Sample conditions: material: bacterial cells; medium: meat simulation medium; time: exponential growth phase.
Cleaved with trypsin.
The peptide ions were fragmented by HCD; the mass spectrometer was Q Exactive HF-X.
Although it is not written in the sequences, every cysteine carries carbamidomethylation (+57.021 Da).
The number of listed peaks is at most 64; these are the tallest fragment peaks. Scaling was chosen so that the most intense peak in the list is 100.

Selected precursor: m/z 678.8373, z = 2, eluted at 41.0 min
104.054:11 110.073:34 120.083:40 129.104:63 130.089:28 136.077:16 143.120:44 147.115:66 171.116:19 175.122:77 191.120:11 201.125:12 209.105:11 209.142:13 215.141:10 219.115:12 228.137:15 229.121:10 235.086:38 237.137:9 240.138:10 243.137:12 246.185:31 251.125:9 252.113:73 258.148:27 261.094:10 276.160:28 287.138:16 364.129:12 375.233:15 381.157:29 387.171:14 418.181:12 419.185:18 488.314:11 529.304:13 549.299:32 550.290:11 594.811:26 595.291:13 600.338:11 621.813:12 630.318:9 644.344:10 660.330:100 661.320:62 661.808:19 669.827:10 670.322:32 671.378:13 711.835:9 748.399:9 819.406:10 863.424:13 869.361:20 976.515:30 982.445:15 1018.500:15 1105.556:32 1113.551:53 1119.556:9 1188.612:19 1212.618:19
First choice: NHEIDMELVEK
Match confidence: very strong
Modifications: none
Molecular formula: C57H93N15O21S
Calculated mass: 1355.6391 Da
Intensity explained: 41%
Cleavages seen: 9 of 10
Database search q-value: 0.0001
From protein: Transcription antiterminator BglG (licT, A0A1D2KEQ0)
Organism: Brochothrix thermosphacta
Neutral mass: 1355.660 Da
Stretches of unproven order: M6-E7
Peak assignments:
252.113	b2
147.115	y1
129.104	y1-H2O
235.086	b2-NH3
110.073	imm. H
1105.556	y9
670.322	parent-NH3^2+
976.515	y8
381.157	b3
130.089	y1-NH3
276.160	y2
258.148	y2-H2O
869.361	b7
375.233	y3
982.445	b8
863.424	y7
621.813	y10^2+
364.129	b3-NH3
104.054	imm. M
600.338	y5-NH3
488.314	y4
669.827	parent-H2O^2+
748.399	y6